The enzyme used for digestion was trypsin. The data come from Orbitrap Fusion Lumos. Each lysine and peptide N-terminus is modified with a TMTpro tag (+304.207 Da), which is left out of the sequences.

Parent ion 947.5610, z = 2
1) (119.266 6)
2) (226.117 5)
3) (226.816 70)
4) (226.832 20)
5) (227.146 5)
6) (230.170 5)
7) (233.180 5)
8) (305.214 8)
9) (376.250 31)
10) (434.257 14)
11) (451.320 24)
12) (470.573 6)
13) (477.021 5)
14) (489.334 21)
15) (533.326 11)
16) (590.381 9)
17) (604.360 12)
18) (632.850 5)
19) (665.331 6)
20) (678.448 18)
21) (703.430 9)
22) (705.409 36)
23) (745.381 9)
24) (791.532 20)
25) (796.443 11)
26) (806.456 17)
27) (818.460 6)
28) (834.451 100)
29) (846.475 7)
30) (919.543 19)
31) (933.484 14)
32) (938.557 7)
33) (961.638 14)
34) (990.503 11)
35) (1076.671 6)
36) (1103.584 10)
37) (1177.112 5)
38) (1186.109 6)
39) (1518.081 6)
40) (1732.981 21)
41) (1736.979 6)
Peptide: EVAVDDGILGGLK (confidence 0.99)
Monoisotopic mass: 1893.1068 Da
Mass error: +0.3 ppm
Bond coverage: 10 of 12
Observed mass: 1893.107 Da
Identified fragments:
1) (119.266 6) "?"
2) (226.117 5) "?"
3) (226.816 70) "?"
4) (226.832 20) "?"
5) (227.146 5) "?"
6) (230.170 5) "?"
7) (233.180 5) "?"
8) (305.214 8) "intact tag"
9) (376.250 31) "?"
10) (434.257 14) "b(1)"
11) (451.320 24) "y(1)"
12) (470.573 6) "?"
13) (477.021 5) "?"
14) (489.334 21) "?"
15) (533.326 11) "b(2)"
16) (590.381 9) "?"
17) (604.360 12) "b(3)"
18) (632.850 5) "?"
19) (665.331 6) "?"
20) (678.448 18) "y(4)"
21) (703.430 9) "b(4)"
22) (705.409 36) "?"
23) (745.381 9) "?"
24) (791.532 20) "y(5)"
25) (796.443 11) "?"
26) (806.456 17) "?"
27) (818.460 6) "b(5)"
28) (834.451 100) "?"
29) (846.475 7) "?"
30) (919.543 19) "?"
31) (933.484 14) "b(6)"
32) (938.557 7) "prec-H2O++"
33) (961.638 14) "y(7)"
34) (990.503 11) "b(7)"
35) (1076.671 6) "y(8)"
36) (1103.584 10) "b(8)"
37) (1177.112 5) "?"
38) (1186.109 6) "?"
39) (1518.081 6) "?"
40) (1732.981 21) "?"
41) (1736.979 6) "?"